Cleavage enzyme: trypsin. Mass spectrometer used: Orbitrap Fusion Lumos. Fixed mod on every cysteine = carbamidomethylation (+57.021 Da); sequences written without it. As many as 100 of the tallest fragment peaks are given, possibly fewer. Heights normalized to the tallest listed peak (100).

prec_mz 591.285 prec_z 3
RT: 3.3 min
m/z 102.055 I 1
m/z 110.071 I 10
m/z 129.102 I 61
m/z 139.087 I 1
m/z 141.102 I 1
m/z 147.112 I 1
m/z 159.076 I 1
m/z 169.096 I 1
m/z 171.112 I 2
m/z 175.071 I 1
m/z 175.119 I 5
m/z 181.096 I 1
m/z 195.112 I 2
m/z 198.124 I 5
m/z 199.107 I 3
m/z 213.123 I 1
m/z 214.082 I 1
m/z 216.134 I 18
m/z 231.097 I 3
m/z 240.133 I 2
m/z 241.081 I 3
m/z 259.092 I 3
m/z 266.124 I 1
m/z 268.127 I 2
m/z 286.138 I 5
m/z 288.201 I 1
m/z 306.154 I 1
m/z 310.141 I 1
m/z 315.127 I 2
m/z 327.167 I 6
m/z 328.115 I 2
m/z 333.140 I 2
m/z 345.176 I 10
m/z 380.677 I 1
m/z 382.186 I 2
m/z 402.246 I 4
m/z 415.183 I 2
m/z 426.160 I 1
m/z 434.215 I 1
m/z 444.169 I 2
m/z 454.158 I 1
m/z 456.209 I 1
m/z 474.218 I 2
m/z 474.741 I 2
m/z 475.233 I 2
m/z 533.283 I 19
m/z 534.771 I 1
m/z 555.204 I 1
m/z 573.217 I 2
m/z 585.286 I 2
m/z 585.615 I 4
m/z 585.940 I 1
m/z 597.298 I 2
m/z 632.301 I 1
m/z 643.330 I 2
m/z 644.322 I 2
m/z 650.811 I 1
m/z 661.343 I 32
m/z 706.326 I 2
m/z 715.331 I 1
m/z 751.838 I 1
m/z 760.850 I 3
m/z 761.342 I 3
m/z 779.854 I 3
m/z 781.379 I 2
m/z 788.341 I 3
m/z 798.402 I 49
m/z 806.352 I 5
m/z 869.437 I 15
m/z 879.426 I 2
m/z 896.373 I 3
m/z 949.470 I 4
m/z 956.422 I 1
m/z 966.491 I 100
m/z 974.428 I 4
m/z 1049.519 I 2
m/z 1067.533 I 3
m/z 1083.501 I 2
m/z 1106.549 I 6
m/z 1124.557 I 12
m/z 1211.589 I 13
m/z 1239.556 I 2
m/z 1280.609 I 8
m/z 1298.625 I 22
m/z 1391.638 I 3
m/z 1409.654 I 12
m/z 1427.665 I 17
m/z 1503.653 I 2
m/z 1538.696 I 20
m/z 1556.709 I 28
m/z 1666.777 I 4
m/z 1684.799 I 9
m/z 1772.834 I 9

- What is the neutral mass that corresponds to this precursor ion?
  1770.833 Da, found by subtracting 1.00728 from the m/z and multiplying the difference by 3.

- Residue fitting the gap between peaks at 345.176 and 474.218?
  The observed gap, 129.042, agrees with the residue mass of glutamate (E), 129.043.

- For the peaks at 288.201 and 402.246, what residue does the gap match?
  A gap of 114.045 fits asparagine (N), residue mass 114.043.

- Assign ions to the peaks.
  175.119: y(1)
288.201: y(2)
402.246: y(3)
533.283: y(4)
661.343: y(5)
798.402: y(6)
869.437: y(7)
966.491: y(8)
1067.533: y(9)
1124.557: y(10)
1211.589: y(11)
1298.625: y(12)
1427.665: y(13)
1556.709: y(14)
1684.799: y(15)
216.134: b(2)
345.176: b(3)
474.218: b(4)
806.352: b(8)
1239.556: b(12)
644.322: y(5)-17
781.379: y(6)-17
949.470: y(8)-17
475.233: y(8)-17(2+)
1049.519: y(9)-18
1106.549: y(10)-18
597.298: y(11)-18(2+)
1280.609: y(12)-18
1409.654: y(13)-18
1538.696: y(14)-18
1666.777: y(15)-18
198.124: b(2)-18
199.107: b(2)-17
327.167: b(3)-18
456.209: b(4)-18
788.341: b(8)-18
956.422: b(10)-18
141.102: internal PA-28
159.076: internal GT
169.096: internal PA
175.071: internal SS
231.097: internal EE-28
241.081: internal EE-18
259.092: internal EE
266.124: internal HQ
306.154: internal PAH
333.140: internal SSGT
434.215: internal PAHQ
102.055: Imm-E
110.071: Imm-H

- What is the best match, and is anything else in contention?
  SKEESSGTPAHQMNLR (high)

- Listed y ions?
  y1, y2, y3, y4, y5, y6, y7, y8, y9, y10, y11, y12, y13, y14 and y15.

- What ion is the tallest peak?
  m/z 966.491, ion y(8), the last 8 residues (PAHQMNLR), charge 1+.

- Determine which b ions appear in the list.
  b2, b3, b4, b8 and b12.